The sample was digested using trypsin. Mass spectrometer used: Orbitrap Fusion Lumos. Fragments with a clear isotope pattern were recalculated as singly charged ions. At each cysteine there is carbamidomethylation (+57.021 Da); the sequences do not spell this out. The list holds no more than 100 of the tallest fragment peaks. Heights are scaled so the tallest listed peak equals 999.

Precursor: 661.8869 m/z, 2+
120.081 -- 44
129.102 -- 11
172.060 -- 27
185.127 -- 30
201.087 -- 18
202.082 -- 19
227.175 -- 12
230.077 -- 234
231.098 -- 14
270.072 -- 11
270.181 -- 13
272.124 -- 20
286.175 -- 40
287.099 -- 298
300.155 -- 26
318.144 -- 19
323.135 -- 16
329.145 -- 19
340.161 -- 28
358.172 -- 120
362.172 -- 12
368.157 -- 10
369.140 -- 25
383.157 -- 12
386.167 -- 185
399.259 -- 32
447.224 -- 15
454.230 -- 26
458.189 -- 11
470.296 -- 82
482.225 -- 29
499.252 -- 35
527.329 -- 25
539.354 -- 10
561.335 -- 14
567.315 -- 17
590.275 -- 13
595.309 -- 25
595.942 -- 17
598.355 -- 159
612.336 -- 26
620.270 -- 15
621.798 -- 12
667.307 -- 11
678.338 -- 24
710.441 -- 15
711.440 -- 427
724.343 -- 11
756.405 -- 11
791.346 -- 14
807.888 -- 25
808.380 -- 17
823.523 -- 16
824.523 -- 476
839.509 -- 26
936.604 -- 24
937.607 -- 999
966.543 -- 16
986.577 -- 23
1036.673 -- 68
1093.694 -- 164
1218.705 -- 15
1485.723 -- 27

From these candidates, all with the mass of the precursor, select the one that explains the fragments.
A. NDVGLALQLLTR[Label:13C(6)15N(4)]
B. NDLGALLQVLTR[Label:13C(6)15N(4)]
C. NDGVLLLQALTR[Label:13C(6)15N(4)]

The answer is C. b and y ions matched: 10 for A, 5 for B and 15 for C.

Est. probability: 0.99
Fragment assignments:
y1	185.13
a2	202.08
internal LL	227.18
b2	230.08
b3-NH3	270.07
internal GVL	270.18
internal DGV	272.12
y2	286.18
b3	287.10
a4	358.17
b4-H2O	368.16
b4-NH3	369.14
b4	386.17
y3	399.26
y4	470.30
b5-NH3	482.23
b5	499.25
b6-NH3	595.31
y5	598.36
b6	612.34
y6	711.44
y7	824.52
y8	937.61
y9	1036.67
y10	1093.69